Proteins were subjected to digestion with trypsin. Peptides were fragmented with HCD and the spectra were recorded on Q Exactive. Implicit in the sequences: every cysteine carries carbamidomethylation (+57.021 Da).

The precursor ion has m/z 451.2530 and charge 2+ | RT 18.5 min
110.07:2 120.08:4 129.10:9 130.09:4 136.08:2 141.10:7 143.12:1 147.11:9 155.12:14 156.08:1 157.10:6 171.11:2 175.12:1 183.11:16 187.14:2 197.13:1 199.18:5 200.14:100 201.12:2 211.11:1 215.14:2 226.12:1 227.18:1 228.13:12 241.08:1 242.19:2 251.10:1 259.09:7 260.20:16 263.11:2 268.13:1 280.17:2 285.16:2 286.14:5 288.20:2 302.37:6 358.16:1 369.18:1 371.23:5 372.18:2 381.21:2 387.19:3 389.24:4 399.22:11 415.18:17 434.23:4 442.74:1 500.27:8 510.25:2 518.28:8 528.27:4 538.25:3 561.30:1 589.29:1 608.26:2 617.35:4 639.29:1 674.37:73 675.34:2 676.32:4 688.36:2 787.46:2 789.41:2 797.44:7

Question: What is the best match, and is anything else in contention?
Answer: NIGVEEIK
Probability: 0.99

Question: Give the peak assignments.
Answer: 129.10: y1-H2O, 130.09: y1-NH3, 143.12: internal IG-CO, 147.11: y1, 157.10: internal GV, 171.11: internal IG, 200.14: a2, 211.11: b2-NH3, 228.13: b2, 241.08: internal EE-H2O, 242.19: y2-H2O, 259.09: internal EE, 260.20: y2, 268.13: b3-NH3, 285.16: b3, 286.14: internal GVE, 358.16: internal VEE, 371.23: y3-H2O, 372.18: internal EEI, 389.24: y3, 399.22: internal IGVE, 415.18: internal GVEE, 442.74: precursor-NH3++, 500.27: y4-H2O, 518.28: y4, 617.35: y5, 674.37: y6, 787.46: y7

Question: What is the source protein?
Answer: Phosphate acyltransferase (plsX, Q5ZVP8), residues 183 to 190.

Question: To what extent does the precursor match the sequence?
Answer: The computed m/z is 451.2531; the error is therefore -0.2 ppm.

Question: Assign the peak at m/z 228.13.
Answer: At m/z 228.13: b2, corresponding to the first 2 residues (NI), charge 1+.